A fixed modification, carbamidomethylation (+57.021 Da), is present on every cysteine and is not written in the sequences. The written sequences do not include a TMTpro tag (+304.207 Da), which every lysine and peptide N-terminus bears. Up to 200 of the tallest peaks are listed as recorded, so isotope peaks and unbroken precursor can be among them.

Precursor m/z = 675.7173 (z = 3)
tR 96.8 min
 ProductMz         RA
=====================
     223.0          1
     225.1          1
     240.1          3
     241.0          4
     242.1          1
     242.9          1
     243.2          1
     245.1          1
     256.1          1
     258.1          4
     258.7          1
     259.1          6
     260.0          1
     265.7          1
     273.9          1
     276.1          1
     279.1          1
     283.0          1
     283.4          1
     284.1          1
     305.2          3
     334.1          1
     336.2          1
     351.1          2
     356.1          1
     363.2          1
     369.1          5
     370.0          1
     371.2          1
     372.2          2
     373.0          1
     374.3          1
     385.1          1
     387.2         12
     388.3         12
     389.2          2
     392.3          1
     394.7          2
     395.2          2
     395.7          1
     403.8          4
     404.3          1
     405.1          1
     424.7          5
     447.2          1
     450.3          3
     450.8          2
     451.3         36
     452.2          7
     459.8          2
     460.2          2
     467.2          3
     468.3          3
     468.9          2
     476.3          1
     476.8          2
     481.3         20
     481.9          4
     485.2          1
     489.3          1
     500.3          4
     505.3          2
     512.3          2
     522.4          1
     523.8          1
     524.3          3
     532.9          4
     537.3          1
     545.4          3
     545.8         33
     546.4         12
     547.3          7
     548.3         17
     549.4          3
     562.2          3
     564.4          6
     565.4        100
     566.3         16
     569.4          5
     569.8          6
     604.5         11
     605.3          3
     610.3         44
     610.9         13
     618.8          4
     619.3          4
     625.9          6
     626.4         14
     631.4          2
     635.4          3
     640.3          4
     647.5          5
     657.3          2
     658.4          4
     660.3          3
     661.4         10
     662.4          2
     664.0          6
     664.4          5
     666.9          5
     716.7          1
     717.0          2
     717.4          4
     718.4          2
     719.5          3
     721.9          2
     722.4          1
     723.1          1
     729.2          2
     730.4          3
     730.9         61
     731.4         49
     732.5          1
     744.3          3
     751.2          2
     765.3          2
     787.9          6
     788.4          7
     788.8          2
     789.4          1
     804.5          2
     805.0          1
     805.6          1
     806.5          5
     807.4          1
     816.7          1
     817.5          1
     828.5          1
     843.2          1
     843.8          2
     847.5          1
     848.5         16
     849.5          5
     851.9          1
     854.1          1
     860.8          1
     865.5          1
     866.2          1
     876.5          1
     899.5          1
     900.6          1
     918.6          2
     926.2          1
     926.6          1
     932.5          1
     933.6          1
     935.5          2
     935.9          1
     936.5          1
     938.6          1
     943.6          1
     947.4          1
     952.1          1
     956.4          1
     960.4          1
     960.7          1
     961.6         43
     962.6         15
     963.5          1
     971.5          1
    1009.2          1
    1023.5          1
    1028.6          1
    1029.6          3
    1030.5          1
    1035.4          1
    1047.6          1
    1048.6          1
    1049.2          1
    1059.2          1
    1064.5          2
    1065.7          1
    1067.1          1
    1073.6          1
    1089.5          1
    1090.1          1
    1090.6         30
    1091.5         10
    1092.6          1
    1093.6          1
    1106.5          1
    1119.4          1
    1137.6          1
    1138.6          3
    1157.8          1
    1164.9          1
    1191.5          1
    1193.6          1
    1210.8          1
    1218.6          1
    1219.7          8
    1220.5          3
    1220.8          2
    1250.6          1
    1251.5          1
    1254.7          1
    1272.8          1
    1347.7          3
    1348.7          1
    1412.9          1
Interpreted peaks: 451.3 y_1 +K | 565.4 y_2 +N | 806.5 y_4 +QL | 403.8 y_4^2 | 935.5 y_5 +E | 532.9 y_6^2 +E | 604.5 b_3 +SIV | 719.5 b_4 +D | 848.5 b_5 +E | 961.6 b_6 +I | 481.3 b_6^2 | 1090.6 b_7 +E | 545.8 b_7^2 | 1219.7 b_8 +E | 610.3 b_8^2 | 1347.7 b_9 +Q | 730.9 b_10^2 +L | 548.3 y_2-NH3 | 661.4 y_3-NH3 | 452.2 y_1 M+1 | 549.4 y_2-NH3 M+1 | 566.3 y_2 M+1 | 662.4 y_3-NH3 M+1 | 807.4 y_4 M+1 | 849.5 b_5 M+1 | 962.6 b_6 M+1 | 1091.5 b_7 M+1 | 1348.7 b_9 M+1
ID: SIVDEIEEQLNK
P(correct): 99%
Other possibilities: n/a
Modified residues: only the fixed ones | Calculated mass: 2024.1287 Da | Share of listed intensity explained: 56% | Backbone bonds with an ion: 9 of 11 | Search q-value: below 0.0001

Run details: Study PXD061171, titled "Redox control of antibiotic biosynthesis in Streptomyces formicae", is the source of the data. In terms of species, the sample is from Streptomyces formicae. Sample conditions: material: whole-cell biomass; medium: SFM agar; time: 5 days growth. Digestion enzyme: trypsin. Instrument and fragmentation method: Orbitrap Eclipse, CID. Fragments were measured at unit resolution, so match them within 0.5 m/z.